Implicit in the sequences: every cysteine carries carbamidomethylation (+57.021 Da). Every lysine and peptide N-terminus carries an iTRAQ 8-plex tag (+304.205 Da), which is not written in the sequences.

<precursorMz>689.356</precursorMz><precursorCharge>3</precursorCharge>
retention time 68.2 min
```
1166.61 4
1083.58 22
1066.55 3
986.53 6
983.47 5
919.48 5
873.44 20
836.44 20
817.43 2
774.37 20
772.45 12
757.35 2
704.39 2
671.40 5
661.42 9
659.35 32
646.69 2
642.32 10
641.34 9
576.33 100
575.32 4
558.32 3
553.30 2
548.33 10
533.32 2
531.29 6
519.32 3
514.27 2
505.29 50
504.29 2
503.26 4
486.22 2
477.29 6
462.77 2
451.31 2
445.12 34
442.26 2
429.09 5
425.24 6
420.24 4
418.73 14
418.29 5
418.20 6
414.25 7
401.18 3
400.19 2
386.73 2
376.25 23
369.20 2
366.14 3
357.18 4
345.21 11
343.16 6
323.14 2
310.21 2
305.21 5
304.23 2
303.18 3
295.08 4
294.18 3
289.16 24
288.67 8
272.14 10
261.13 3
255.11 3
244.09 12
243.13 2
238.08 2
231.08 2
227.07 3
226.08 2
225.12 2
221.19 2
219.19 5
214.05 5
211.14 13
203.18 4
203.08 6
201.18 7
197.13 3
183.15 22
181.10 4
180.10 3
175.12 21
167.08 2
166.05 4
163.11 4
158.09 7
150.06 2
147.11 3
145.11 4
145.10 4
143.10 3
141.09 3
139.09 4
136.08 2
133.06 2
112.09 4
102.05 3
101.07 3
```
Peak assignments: 175.12 y1; 289.16 y2; 418.20 y3; 531.29 y4; 659.35 y5; 774.37 y6; 873.44 y7; 986.53 y8; 1083.58 y9; 376.25 b1; 505.29 b2; 576.33 b3; 836.44 b5; 983.47 b6; 158.09 y1-17; 272.14 y2-17; 400.19 y3-18; 401.18 y3-17; 514.27 y4-17; 641.34 y5-18; 642.32 y5-17; 757.35 y6-17; 1066.55 y9-17; 1166.61 y10-64; 558.32 b3-18; 671.40 b4-18; 772.45 b5-64; 919.48 b6-64; 477.29 a2; 548.33 a3; 183.15 internal PL-28; 211.14 internal PL; 225.12 internal LE-18; 243.13 internal LE; 244.09 internal DQ; 261.13 internal LM[Oxidation]; 295.08 internal M[Oxidation]M[Oxidation]; 310.21 internal PLV; 343.16 internal VDQ; 357.18 internal DQL; 425.24 internal PLVD; 486.22 internal DQLE; 553.30 internal PLVDQ; 101.07 imm. Q; 102.05 imm. E; 112.09 imm. R-17; 305.21 intact tag
Putative peptide: AEALM[Oxidation]M[Oxidation]PLVDQLENR, almost certain, 99%
Modified residues: oxidation on M5 and oxidation on M6
Bonds covered: 13 of 14
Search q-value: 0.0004
Protein match: HEAT repeat-containing protein 1 (Heatr1, M0R3U0)
Measured neutral mass: 2065.046 Da
Residues the ladder does not order: L4-M5

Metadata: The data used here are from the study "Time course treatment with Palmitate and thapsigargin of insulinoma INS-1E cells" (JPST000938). Sample organism: Rattus rattus. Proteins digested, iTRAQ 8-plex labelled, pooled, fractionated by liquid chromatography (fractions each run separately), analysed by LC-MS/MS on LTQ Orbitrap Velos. Conditions of this sample: material: INS-1E insulinoma cells; strain: INS-1E. The peptides come from proteins digested with trypsin. Recorded with HCD fragmentation (instrument: LTQ Orbitrap Velos).